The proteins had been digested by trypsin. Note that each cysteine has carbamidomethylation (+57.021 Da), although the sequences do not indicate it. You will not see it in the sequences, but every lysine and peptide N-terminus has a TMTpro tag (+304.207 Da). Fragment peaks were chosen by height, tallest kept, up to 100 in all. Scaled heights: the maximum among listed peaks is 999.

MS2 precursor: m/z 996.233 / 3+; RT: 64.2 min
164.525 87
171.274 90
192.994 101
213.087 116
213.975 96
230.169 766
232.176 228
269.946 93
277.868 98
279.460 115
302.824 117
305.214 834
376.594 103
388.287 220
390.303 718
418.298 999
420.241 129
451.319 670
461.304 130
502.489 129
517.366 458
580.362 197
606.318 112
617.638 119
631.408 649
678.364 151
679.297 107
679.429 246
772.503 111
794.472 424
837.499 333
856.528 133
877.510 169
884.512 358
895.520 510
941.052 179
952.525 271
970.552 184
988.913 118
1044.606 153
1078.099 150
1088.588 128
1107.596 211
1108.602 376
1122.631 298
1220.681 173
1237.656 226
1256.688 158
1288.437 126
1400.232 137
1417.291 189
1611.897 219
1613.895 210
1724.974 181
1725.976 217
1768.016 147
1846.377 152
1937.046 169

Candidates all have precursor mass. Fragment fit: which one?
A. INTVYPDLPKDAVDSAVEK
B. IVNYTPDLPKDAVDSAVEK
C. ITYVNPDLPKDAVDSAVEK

IVNYTPDLPKDAVDSAVEK, choice B.

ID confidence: 99%
Matched peaks:
ion	m/z
internal-PD	213.087
whole tag	305.214
a1	390.303
b1	418.298
y1	451.319
b2	517.366
y2	580.362
b3	631.408
y3	679.429
b4	794.472
y5	837.499
b5-H2O	877.510
b5	895.520
y6	952.525
internal-PDLPKD	970.552
b7	1107.596
y8	1122.631
b8	1220.681
y9	1237.656